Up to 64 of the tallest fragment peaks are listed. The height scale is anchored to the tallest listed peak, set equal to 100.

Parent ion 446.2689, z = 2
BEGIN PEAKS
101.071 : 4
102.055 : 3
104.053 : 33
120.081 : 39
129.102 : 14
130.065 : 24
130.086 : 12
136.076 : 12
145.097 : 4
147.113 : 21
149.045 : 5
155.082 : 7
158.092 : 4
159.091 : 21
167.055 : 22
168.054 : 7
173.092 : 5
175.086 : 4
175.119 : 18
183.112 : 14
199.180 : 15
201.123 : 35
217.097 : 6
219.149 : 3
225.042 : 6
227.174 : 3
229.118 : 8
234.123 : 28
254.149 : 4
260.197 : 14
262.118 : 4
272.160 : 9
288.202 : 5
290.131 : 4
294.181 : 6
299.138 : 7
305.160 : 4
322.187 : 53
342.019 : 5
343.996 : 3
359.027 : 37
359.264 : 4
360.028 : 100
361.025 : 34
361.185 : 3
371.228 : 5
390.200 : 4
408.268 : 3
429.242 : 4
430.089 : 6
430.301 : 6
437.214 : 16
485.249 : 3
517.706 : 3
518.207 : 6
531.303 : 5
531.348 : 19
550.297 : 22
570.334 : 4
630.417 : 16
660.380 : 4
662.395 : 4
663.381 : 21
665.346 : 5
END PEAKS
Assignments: y1 +K 147.11; y2 +L 260.20; y3 +V 359.26; y4 +A 430.30; y5 +T 531.35; y6 +V 630.42; b2 +NF 262.12; b3 +V 361.19; y1-H2O 129.10; y1-NH3 130.09; a2 234.12; imm F 120.08
Candidates: {"NFVTAVLK": "99%"}
Modifications: none; Elemental formula: C42H70N10O11; Precursor error: +0.8 ppm; Share of listed intensity explained: 22%; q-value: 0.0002; Protein match: Integrin alpha-6-like isoform X1 (LOC116297962, A0A6P8IBG7)

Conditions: Sample: Actinia fragacea. Conditions of this sample: material: nematocysts; extract: SDT buffer protein extract, trypsin digest. The proteins underwent trypsin digestion. Instrument of acquisition: Q Exactive HF.